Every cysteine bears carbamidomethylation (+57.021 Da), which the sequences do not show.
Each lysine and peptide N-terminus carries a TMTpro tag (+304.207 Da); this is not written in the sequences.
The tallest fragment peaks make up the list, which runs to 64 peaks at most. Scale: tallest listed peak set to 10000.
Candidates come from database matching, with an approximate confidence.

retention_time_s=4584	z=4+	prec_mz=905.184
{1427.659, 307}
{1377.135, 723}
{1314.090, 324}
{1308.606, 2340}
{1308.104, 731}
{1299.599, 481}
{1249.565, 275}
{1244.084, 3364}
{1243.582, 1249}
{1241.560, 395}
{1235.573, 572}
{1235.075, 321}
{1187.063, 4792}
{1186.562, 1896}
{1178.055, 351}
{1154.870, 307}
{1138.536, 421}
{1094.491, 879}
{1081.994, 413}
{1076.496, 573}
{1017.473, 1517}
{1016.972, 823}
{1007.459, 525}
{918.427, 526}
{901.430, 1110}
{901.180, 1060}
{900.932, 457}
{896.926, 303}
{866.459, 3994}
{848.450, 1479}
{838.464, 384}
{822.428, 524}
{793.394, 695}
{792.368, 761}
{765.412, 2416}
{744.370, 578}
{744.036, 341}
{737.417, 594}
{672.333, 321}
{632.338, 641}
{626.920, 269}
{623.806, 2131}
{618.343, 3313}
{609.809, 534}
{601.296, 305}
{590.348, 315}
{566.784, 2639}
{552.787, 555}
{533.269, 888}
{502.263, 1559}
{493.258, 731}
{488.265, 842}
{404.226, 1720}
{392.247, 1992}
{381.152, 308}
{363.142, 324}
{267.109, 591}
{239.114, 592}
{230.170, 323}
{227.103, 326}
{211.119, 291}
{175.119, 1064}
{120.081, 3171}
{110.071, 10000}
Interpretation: SPEFTHENPLETRNICFFSTNCVEGTAR (very strong)
Mods: only the fixed ones; Elemental formula: C149[13C]7H238N42[15N]2O51S2; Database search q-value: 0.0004; Taxon: Mus musculus; Order not fixed by the main ion series: P2-E3, L10-E11, T12-C16, T20-N21, G25-A27
Matched peaks:
- imm(H), 110.07
- y20²⁺ isotope, 1187.06
- b5, 866.46
- y21²⁺ isotope, 1244.08
- b3, 618.34
- imm(F), 120.08
- b7²⁺, 566.78
- b4, 765.41
- b8²⁺, 623.81
- b1, 392.25
- y20²⁺, 1186.56
- y4, 404.23
- b6²⁺, 502.26
- y17²⁺ isotope, 1017.47
- b5-H2O, 848.45
- y21²⁺, 1243.58
- precursor-NH3⁴⁺ 2nd isotope, 901.43
- y1, 175.12
- precursor-NH3⁴⁺ isotope, 901.18
- y5, 533.27
- y10, 1094.49
- y17²⁺, 1016.97
- y7, 792.37
- b6-H2O²⁺, 493.26
- y22²⁺, 1308.10
- b11²⁺, 793.39
- y6, 632.34
- a4, 737.42
- int. TH, 239.11
- int. HE, 267.11
- b16³⁺ isotope, 744.37
- y21-NH3²⁺ isotope, 1235.57
- y9, 1007.46
- y22-NH3²⁺, 1299.60
- precursor-NH3⁴⁺, 900.93
- y11, 1241.56
- a5, 838.46
- y20-NH3²⁺, 1178.06
- b16³⁺, 744.04
- int. PE, 227.10
- int. HEN-H2O, 363.14
- b9²⁺, 672.33
- y21-NH3²⁺, 1235.08
- a3, 590.35
- int. HEN, 381.15
- int. TH-CO, 211.12

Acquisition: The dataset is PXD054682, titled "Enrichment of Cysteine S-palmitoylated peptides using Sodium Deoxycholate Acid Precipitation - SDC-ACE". Species in the dataset: Acyrthosiphon pisum and Mus musculus. Experimental condition: material: tissue membrane protein fraction (pooled TMT mix of six tissues); tmt channels: kidney, heart, brain, liver, brown adipose tissue, white adipose tissue (2 replicates each), tissue mixture; extract: SDC-ACE enriched de-palmitoylated peptides; method: TMTpro labelling, high pH RP fractionation, Orbitrap Exploris 480, HCD; fraction: high pH fraction 04. Enzyme: trypsin. For these spectra the fragmentation method was HCD.